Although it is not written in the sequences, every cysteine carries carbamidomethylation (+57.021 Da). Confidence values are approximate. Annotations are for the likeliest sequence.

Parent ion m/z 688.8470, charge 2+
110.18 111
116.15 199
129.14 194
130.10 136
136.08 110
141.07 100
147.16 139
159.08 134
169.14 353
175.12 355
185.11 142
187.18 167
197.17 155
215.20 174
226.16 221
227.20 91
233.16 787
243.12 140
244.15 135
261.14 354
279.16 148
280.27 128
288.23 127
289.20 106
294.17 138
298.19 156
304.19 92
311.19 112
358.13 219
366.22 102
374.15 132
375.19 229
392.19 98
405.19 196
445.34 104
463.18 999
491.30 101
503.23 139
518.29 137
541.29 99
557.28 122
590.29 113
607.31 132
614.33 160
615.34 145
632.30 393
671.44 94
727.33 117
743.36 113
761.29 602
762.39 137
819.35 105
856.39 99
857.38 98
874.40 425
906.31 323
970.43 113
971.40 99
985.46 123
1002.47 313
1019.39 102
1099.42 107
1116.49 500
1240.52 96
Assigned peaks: {"175.12": "y1", "304.19": "y2", "405.19": "y3", "518.29": "y4", "632.30": "y5", "761.29": "y6", "874.40": "y7", "1002.47": "y8", "1116.49": "y9", "261.14": "b2", "375.19": "b3", "503.23": "b4", "614.33": "y5-H2O", "743.36": "y6-H2O", "856.39": "y7-H2O", "985.46": "y8-NH3", "243.12": "b2-H2O", "358.13": "b3-NH3", "727.33": "b6-H2O", "233.16": "a2", "762.39": "y6 iso1"}
Putative IDs:
1. M[Oxidation]LNQLENLTER | 99%
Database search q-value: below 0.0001

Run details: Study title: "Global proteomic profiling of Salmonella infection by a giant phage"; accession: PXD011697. Taxonomy: Salmonella phage SPN3US. Sample details: material: cells; medium: M9CA medium with glucose. Enzyme: trypsin. Acquisition was done on Orbitrap Fusion Lumos. Low-resolution MS/MS; allow 0.5 m/z on fragment masses.